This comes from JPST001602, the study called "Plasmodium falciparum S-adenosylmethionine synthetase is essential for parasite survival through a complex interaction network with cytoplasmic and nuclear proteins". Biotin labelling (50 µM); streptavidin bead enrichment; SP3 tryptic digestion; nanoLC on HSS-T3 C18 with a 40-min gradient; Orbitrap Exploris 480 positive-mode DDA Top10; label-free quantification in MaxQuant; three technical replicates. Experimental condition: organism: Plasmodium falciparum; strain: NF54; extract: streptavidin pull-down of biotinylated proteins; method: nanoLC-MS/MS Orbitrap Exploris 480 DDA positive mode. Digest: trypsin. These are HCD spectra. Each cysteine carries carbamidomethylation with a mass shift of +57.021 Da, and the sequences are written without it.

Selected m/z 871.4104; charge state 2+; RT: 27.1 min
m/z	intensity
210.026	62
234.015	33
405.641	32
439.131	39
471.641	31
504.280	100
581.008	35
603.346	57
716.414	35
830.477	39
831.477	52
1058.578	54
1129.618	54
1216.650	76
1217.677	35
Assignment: YDCSSADINIVGNVSK
Certainty: 90%
Competing matches: none
Modifications: only the fixed ones
Calculated monoisotopic mass: 1740.7989 Da
Mass error: +4.2 ppm
Intensity explained: 57%
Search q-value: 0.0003
Observed mass: 1740.806 Da
Fragment matches: 504.280 [y5]; 603.346 [y6]; 830.477 [y8]; 1058.578 [y10]; 1129.618 [y11]; 1216.650 [y12]; 439.131 [b3]